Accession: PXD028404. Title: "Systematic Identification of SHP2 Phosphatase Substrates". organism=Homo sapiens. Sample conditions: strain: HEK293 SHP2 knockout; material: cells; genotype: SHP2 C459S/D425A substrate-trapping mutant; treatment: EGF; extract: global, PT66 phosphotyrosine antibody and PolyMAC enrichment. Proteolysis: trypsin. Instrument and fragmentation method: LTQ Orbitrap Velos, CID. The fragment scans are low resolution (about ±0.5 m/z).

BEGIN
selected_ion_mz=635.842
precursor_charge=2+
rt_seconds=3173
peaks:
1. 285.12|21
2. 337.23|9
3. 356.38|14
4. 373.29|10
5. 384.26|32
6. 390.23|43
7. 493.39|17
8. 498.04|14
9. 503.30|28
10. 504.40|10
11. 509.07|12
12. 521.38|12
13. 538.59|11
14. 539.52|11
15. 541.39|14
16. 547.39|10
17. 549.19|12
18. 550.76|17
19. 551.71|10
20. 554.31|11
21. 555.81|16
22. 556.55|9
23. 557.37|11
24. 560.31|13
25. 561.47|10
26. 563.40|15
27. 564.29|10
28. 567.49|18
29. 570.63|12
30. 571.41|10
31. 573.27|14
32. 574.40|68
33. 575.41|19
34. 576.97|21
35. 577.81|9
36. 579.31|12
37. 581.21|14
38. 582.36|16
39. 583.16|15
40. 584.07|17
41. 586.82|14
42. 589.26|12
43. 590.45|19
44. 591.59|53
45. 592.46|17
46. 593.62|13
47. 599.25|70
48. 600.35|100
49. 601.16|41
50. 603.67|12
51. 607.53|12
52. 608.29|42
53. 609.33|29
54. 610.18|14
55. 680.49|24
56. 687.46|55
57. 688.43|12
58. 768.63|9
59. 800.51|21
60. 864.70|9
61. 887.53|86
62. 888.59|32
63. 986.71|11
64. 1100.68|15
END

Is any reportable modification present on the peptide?
Modified: yes (phosphorylation on Y10).

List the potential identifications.
  VANVSLLALY[Phospho]K 0.99

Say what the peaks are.
- 285.12: b3
- 356.38: a4
- 384.26: b4
- 390.23: y2
- 503.30: y3
- 504.40: y3 isotope
- 574.40: y4
- 575.41: y4 isotope
- 680.49: b7-NH3
- 687.46: y5
- 688.43: y5 isotope
- 768.63: b8
- 800.51: y6
- 887.53: y7
- 888.59: y7 isotope
- 986.71: y8
- 1100.68: y9